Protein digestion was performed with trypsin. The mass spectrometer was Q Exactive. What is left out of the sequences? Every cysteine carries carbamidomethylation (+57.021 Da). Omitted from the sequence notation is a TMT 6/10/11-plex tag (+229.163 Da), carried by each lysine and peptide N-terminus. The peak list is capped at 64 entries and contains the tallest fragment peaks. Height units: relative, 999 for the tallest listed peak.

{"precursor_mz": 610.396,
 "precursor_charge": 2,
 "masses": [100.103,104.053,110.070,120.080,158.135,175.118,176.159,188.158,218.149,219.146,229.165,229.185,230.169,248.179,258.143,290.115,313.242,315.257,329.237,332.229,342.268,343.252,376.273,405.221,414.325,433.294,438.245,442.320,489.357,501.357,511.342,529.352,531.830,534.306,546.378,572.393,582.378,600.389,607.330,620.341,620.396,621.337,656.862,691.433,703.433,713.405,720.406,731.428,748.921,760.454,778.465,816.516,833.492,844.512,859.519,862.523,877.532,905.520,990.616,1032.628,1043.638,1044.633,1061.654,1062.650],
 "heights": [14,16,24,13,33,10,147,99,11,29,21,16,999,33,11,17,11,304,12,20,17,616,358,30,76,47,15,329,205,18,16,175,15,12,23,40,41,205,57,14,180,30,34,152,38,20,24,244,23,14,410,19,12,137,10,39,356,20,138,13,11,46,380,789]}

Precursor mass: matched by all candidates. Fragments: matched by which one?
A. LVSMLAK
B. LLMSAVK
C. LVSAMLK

LVSAMLK, choice C.

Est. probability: 0.99
Labelled peaks: 104.05 M immonium; 230.17 cleaved tag; 258.14 internal VSA; 290.12 internal SAM; 315.26 a1; 343.25 b1; 376.27 y1; 414.33 a2; 442.32 b2; 489.36 y2; 501.36 a3; 511.34 b3-H2O; 529.35 b3; 572.39 a4; 582.38 b4-H2O; 600.39 b4; 620.40 y3; 691.43 y4; 703.43 a5; 731.43 b5; 760.45 y5-H2O; 778.47 y5; 816.52 a6; 844.51 b6; 859.52 y6-H2O; 877.53 y6